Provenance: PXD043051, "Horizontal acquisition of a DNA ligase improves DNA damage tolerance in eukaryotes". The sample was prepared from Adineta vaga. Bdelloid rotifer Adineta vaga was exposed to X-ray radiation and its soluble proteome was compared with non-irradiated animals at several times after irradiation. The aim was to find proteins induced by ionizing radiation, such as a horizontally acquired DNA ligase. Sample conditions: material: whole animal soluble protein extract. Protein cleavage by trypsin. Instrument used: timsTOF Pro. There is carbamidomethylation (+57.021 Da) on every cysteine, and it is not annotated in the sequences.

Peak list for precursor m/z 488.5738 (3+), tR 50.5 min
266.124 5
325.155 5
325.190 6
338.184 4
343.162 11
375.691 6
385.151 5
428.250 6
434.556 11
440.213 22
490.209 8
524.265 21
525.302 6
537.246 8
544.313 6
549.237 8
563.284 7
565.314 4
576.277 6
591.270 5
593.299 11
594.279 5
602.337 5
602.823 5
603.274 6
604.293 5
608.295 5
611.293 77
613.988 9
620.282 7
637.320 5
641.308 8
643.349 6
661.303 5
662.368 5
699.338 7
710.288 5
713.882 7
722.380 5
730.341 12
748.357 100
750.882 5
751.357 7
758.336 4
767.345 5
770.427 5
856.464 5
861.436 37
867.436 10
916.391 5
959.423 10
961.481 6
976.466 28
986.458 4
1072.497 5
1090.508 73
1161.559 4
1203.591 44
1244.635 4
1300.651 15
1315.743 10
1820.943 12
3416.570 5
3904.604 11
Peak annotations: 325.19 is PLN internal; 338.18 is y2; 343.16 is LND internal; 440.21 is PLND internal; 524.27 is y3; 537.25 is y8-NH3^2+; 593.30 is y9-H2O^2+; 603.27 is b5; 611.29 is y4; 699.34 is b6-NH3; 730.34 is y5-H2O; 748.36 is y5; 861.44 is y6; 959.42 is y7-NH3; 976.47 is y7; 1072.50 is y8-H2O; 1090.51 is y8; 1203.59 is y9; 1300.65 is y10
Proposed peptide: YPLNDIHSWYR [0.99]
Theoretical neutral mass: 1462.6993 Da
Precursor mass error: +0.2 ppm
Bonds covered: 9 of 10
Residues whose order the peaks leave open: Y10-R11